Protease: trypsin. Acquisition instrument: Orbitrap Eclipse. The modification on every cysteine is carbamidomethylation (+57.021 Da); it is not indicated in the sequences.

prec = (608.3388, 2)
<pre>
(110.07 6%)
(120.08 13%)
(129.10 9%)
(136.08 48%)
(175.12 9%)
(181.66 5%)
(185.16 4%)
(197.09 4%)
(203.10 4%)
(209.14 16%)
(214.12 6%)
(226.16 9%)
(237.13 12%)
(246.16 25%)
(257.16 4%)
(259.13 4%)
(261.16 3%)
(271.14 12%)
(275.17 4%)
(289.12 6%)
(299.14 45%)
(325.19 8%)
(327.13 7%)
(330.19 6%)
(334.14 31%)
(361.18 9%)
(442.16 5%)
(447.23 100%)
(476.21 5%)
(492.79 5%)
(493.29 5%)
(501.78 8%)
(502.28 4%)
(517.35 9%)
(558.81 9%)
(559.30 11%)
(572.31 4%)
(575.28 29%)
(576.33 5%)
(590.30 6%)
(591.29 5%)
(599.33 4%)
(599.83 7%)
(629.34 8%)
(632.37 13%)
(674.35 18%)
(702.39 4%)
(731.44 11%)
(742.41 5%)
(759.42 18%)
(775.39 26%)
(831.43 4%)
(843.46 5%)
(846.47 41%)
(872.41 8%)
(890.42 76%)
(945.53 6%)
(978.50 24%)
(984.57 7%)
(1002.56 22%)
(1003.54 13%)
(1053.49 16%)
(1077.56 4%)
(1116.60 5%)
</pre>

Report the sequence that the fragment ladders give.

In neutral form, the 2+ precursor at m/z 608.3388 has a mass of 1214.663 Da.

y ions read from the C-terminal end; the starting point is water plus a proton (19.018):
y1 175.12: +156.10 = R
y 517.35: +342.23 = a stretch of undetermined residues
y 632.37: +115.02 = D
y 731.44: +99.07 = V
y 846.47: +115.03 = D
y 945.53: +99.06 = V
y 1002.56: +57.03 = G
y 1116.60: +114.04 = N
The last y ion falls 99.07 short of MH+, which corresponds to V

From the N-terminus, the b series, with one proton (1.007) as its origin:
b2 214.12: +213.11 = a gap that fits G + R, or N + V (order open)
b3 271.14: +57.02 = G

Reading, N- to C-terminus: VNGVDVD[gap 342.23]R (unresolved stretches are given as masses).

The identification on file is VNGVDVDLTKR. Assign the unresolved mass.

342.23: LTK, 342.227 by calculation
The peptide's calculated mass is 1214.662 Da.

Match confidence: near certain
Identified fragments:
175.12 y1
197.09 b2-NH3
214.12 b2
271.14 b3
501.78 y9++
517.35 y4
558.81 y10++
599.83 precursor-NH3++
632.37 y5
731.44 y6
846.47 y7
945.53 y8
1002.56 y9
1116.60 y10
Probably mixed in: YYDTVVDDAR (2+), giving y2 246.16, b2 327.13, y3 361.18, b3 442.16, y4 476.21, y5 575.28, y6 674.35, y7 775.39, y8 890.42, y9 1053.49